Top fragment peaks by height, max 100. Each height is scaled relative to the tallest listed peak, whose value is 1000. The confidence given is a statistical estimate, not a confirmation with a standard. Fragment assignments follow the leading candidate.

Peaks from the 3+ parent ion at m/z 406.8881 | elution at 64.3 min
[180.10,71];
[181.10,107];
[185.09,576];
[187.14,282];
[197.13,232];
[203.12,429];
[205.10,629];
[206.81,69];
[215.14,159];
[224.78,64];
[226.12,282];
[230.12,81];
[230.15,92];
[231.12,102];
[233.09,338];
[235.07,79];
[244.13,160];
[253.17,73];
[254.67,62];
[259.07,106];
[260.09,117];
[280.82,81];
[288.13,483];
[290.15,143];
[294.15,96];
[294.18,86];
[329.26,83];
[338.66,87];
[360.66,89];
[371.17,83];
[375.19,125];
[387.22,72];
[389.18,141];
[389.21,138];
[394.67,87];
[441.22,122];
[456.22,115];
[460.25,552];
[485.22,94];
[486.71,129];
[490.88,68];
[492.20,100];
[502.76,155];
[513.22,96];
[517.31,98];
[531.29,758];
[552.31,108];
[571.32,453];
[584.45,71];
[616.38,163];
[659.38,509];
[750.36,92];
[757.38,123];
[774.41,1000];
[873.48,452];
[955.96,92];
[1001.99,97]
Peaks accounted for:
m/z 290.15: y2
m/z 389.21: y3
m/z 460.25: y4
m/z 531.29: y5
m/z 659.38: y6
m/z 774.41: y7
m/z 873.48: y8
m/z 502.76: y9^2
m/z 215.14: b2
m/z 757.38: y7-17
m/z 197.13: b2-18
m/z 187.14: a2
Proposed sequence: ITMVDKAAVDR (confidence 99%)
Modifications: none
Monoisotopic mass: 1217.6438 Da
Precursor error: -1.1 ppm
Explained intensity: 40%
Backbone bonds with an ion: 8 of 10
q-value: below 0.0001
Protein: Adenylylsulfate reductase, alpha subunit (apsA, Q8KE27)
Protein positions: 50-60
Protein's organism: Chlorobaculum tepidum
Order not fixed by the main ion series: I1-T2, D10-R11

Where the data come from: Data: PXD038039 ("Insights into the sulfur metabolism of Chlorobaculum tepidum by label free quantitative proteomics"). The biological source of the sample is Chlorobaculum tepidum TLS. Experimental condition: material: whole cell lysate; time: 40 hours post incubation. The digestion used trypsin. Fragmented by HCD.